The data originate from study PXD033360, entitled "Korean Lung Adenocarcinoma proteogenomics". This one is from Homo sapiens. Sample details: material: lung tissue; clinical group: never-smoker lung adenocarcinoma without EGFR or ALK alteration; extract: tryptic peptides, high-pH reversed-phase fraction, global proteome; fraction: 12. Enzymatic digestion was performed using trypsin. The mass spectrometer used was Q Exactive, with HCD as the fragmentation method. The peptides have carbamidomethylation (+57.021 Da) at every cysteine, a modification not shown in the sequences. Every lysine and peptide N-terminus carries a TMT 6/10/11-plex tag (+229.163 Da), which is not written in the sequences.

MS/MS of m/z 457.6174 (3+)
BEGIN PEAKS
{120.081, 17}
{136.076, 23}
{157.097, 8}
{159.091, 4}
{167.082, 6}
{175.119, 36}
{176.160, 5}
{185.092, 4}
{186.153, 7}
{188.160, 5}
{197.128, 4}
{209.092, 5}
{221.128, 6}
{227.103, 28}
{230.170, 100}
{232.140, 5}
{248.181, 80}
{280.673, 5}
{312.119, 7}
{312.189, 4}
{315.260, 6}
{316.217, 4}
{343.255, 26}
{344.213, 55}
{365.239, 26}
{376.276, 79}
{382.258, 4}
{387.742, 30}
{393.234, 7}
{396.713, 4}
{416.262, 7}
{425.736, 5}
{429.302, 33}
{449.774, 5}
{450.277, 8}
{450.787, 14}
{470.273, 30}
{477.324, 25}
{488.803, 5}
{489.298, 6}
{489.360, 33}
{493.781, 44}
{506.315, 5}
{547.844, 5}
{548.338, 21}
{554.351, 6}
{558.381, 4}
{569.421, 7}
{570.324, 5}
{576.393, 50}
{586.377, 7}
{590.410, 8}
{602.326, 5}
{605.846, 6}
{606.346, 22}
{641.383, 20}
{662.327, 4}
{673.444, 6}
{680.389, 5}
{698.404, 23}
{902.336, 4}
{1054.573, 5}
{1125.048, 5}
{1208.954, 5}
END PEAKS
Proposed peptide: NLPSGPSLK [0.99]
Modified residues: only the fixed ones
Calculated monoisotopic mass: 1369.8335 Da
Bonds covered: 7 of 8
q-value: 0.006
Protein match: DNA-directed RNA polymerase I subunit RPA2 (POLR1B, Q9H9Y6)
Peak labels: y1 at 376.276 | y2 at 489.360 | y3 at 576.393 | y4 at 673.444 | b1 at 344.213 | b3 at 554.351 | b4 at 641.383 | b5 at 698.404 | y3-H2O at 558.381 | b5-H2O at 680.389 | a1 at 316.217 | a2 at 429.302 | cleaved tag at 230.170